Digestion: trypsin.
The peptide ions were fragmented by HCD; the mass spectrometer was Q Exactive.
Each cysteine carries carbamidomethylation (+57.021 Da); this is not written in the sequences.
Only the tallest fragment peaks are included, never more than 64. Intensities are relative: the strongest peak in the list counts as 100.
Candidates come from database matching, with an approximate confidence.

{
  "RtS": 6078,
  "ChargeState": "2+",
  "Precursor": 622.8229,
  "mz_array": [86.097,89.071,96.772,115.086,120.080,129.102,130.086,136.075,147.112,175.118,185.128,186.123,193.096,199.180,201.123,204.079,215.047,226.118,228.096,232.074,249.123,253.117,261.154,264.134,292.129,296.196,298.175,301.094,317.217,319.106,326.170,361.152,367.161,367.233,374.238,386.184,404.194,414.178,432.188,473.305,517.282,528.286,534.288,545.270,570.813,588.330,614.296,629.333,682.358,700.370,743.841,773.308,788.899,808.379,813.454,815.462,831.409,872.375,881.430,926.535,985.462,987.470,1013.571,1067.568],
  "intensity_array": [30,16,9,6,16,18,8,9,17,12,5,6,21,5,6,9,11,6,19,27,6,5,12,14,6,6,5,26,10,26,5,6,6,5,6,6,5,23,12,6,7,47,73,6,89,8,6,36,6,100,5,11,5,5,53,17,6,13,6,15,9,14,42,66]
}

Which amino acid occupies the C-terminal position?
Arginine, written R.

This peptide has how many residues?
Residues: 12.

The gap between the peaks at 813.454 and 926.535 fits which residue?
The peaks are 113.081 apart, matching leucine or isoleucine (L/I) with residue mass 113.084.

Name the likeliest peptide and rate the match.
ACSLIATPAGQR
Confidence: firm
Also possible: none

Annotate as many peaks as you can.
- 86.10: Imm-L/I
- 175.12: y1
- 185.13: internal-IA
- 201.12: internal-SL
- 204.08: a2
- 226.12: internal-PAG
- 232.07: b2
- 301.09: b3-H2O
- 319.11: b3
- 361.15: internal-CSL
- 404.19: a4
- 414.18: b4-H2O
- 432.19: b4
- 528.29: y5
- 545.27: b5
- 629.33: y6
- 682.36: y7-H2O
- 700.37: y7
- 813.45: y8
- 926.54: y9
- 1013.57: y10

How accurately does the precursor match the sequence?
The mass error is -2.5 ppm, as the calculated m/z is 622.8244.

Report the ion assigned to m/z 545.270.
m/z 545.270 is labelled b5, which refers to the first 5 residues (ACSLI), charge 1+.

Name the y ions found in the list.
y1, y5, y6, y7, y8, y9 and y10.

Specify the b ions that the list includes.
b2, b3, b4 and b5.